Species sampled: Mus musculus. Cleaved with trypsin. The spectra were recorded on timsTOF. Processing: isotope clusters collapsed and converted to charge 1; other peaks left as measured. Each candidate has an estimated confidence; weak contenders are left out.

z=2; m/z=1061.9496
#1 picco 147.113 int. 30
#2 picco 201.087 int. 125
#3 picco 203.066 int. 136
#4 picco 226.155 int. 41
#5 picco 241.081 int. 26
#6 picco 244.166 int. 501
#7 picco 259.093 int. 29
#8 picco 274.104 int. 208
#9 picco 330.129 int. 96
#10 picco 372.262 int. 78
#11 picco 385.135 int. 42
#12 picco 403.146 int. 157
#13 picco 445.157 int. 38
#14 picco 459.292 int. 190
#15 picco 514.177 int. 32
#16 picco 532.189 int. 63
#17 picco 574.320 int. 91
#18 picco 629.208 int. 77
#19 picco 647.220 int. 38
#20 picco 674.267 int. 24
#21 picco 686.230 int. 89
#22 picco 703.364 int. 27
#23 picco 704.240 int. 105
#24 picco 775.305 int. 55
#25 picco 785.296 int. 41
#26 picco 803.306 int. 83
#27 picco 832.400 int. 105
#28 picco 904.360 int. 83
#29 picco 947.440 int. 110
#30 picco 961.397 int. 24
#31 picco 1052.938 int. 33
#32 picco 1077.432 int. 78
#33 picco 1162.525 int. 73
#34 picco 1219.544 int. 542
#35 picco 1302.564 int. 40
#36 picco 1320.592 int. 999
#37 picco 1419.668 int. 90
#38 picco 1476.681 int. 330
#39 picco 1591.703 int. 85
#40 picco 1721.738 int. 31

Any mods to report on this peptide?
None.

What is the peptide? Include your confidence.
1. SDAEEDGVTGSQDEEDSKPK 99%

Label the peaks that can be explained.
147.113 -> y1 | 244.166 -> y2 | 372.262 -> y3 | 459.292 -> y4 | 574.320 -> y5 | 703.364 -> y6 | 832.400 -> y7 | 947.440 -> y8 | 1162.525 -> y10 | 1219.544 -> y11 | 1320.592 -> y12 | 1419.668 -> y13 | 1476.681 -> y14 | 1591.703 -> y15 | 203.066 -> b2 | 274.104 -> b3 | 403.146 -> b4 | 532.189 -> b5 | 647.220 -> b6 | 704.240 -> b7 | 803.306 -> b8 | 904.360 -> b9 | 226.155 -> y2-H2O | 385.135 -> b4-H2O | 514.177 -> b5-H2O | 629.208 -> b6-H2O | 686.230 -> b7-H2O | 785.296 -> b8-H2O | 1052.938 -> p-H2O 2+ | 201.087 -> internal AE | 241.081 -> internal EE-H2O | 259.093 -> internal EE | 330.129 -> internal AEE | 445.157 -> internal DAEE

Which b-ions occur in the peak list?
b2, b3, b4, b5, b6, b7, b8 and b9.

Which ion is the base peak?
m/z 1320.592 is y12: the last 12 residues (TGSQDEEDSKPK), charge 1+.

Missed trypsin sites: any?
None were missed.